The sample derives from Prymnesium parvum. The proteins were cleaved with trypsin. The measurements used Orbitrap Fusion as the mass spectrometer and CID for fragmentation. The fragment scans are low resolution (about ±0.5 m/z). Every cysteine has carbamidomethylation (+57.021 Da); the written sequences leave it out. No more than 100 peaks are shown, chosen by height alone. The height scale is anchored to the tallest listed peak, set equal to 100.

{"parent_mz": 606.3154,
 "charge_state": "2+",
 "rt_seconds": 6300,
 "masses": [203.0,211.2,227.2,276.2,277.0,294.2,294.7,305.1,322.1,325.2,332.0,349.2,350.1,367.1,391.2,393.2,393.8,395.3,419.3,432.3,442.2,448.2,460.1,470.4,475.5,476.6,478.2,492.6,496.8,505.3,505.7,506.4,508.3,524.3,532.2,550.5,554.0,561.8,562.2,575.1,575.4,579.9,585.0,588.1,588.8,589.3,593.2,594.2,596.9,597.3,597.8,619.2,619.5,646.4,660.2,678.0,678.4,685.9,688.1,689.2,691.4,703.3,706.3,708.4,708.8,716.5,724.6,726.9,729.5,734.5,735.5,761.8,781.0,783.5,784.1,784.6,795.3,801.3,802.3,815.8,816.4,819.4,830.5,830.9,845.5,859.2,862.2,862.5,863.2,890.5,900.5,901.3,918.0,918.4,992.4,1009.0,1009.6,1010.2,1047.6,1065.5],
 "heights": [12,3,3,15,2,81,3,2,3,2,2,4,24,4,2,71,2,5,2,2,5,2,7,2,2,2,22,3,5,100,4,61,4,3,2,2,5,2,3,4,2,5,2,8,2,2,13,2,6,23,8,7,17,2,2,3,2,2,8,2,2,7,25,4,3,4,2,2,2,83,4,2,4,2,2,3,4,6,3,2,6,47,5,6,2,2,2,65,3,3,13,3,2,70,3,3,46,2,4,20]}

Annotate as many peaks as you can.
- y2 +FK, 294.2
- y3 +V, 393.2
- y4 +L, 506.4
- y5 +I, 619.5
- y6 +D, 734.5
- y7 +Q, 862.5
- y8 +F, 1009.6
- y8 2+, 505.3
- b2 +SD, 203.0
- b3 +F, 350.1
- b4 +Q, 478.2
- b5 +D, 593.2
- b6 +I, 706.3
- b7 +L, 819.4
- b8 +V, 918.4
- b9 +F, 1065.5
- y2-H2O, 276.2
- y6-H2O, 716.5
- y7-NH3, 845.5
- b8-H2O, 900.5
- b9-H2O, 1047.6
- a3, 322.1
- precursor-H2O 2+, 597.3
- b5 isotope, 594.2
- y6 isotope, 735.5
- b8-H2O isotope, 901.3

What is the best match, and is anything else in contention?
SDFQDILVFK
Reliability: very high